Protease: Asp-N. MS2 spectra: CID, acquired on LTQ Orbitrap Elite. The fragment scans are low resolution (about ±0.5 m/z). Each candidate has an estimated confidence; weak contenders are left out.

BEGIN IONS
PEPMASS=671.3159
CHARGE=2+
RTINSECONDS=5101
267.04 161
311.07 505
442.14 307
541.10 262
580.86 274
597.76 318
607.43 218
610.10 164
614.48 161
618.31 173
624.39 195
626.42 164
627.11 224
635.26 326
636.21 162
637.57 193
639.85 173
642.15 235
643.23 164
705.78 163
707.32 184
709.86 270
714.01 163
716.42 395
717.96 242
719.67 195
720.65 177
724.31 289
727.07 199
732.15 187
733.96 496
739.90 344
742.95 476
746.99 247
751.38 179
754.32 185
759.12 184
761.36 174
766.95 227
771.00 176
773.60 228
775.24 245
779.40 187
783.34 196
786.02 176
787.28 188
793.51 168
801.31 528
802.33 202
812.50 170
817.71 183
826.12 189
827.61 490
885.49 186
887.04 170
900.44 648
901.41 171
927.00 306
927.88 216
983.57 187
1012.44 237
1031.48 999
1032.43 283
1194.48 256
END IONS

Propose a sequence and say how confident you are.
DDVTKIEVMYE (99%)

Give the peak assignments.
311.07 y2+, 442.14 y3+, 541.10 y4+, 597.76 b10++, 783.34 y6+, 801.31 b7+, 802.33 b7+ isotope, 900.44 b8+, 901.41 b8+ isotope, 1012.44 y8+, 1031.48 b9+, 1032.43 b9+ isotope, 1194.48 b10+